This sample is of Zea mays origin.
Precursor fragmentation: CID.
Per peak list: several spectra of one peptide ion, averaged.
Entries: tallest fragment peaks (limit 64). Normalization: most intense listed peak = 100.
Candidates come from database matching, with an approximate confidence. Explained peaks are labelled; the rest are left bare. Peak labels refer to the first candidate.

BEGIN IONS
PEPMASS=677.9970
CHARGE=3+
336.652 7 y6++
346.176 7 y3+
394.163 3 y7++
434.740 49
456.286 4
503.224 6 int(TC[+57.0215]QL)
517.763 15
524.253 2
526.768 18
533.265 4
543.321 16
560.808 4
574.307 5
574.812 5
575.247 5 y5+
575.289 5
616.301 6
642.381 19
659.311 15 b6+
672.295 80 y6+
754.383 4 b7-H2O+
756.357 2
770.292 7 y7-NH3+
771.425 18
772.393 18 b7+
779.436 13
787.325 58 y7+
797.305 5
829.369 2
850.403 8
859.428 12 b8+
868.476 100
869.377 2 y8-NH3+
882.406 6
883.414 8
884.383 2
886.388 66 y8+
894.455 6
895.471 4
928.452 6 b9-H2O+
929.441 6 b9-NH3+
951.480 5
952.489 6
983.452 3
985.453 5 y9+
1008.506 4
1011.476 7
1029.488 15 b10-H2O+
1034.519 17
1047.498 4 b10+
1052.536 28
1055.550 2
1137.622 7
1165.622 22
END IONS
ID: GVTC[+57.0215]QLISSTVVDPNN[+0.9840]GNR
Match probability: 0.85
Alternatives: GVTC[+57.0215]QLISSTVVDPN[+0.9840]NGNR, 0.10
Positional isomers that this scan does not fully resolve.
Modifications: carbamidomethylation on C4 and deamidation on N16
Molecular formula: C82H138N26O32S
Calculated mass: 2030.9691 Da
Backbone bonds with an ion: 9 of 18
Order not fixed by the main ion series: G1-L6, S9-T10, N15-N16, G17-R19